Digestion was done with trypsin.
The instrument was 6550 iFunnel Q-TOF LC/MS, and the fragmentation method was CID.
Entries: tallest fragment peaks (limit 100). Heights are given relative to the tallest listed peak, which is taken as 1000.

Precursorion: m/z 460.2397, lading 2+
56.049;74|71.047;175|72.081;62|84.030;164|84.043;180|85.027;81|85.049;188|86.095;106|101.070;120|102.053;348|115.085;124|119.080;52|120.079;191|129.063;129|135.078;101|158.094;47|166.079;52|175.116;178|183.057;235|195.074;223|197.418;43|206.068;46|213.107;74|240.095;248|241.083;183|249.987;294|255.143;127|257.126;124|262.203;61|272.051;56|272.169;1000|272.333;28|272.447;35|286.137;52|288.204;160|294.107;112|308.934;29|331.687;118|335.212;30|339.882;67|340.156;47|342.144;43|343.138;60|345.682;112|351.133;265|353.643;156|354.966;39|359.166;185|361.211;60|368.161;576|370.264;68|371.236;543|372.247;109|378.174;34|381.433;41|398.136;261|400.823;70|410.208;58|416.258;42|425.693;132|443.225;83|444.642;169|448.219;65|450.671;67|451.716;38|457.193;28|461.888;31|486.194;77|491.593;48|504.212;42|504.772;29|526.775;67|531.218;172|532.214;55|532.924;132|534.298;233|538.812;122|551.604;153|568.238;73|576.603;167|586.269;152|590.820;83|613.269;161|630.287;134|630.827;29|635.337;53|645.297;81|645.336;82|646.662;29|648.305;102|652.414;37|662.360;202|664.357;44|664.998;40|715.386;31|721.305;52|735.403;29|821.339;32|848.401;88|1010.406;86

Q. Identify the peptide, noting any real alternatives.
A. EQQYVPR (90%)

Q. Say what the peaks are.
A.
175.116,y1
272.169,y2
371.236,y3
534.298,y4
662.360,y5
331.687,y5 2+
648.305,b5
158.094,y1-NH3
255.143,y2-NH3
645.336,y5-NH3
240.095,b2-H2O
241.083,b2-NH3
368.161,b3-H2O
531.218,b4-H2O
532.214,b4-NH3
630.287,b5-H2O
102.053,a1
451.716,precursor-NH3 2+
72.081,imm V
84.043,imm E-H2O
101.070,imm Q